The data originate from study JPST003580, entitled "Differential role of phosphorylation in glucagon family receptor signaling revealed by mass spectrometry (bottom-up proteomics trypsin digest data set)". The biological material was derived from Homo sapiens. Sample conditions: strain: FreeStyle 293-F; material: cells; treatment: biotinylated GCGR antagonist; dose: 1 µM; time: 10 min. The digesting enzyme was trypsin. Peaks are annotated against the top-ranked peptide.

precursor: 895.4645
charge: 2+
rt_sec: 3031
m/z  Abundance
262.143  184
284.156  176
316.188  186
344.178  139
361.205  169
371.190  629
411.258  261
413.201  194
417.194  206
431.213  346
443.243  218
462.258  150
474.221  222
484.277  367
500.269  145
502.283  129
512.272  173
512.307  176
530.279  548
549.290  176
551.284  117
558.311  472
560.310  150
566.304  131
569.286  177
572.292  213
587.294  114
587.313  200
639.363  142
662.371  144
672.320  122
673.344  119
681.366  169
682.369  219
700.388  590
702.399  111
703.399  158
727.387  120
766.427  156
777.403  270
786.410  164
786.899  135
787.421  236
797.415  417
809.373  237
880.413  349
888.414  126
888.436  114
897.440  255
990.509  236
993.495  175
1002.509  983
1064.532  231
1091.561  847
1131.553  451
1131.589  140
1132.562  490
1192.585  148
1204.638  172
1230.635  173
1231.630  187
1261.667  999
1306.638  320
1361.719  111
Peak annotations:
809.37	y_6
880.41	y_7
993.50	y_8
1064.53	y_9
1192.59	y_10
1306.64	y_11
371.19	b_3
484.28	b_4
797.42	b_7
Candidates, best first:
- [Carbamidomethyl]-IEAINQAIANEYEVR (confidence 0.75)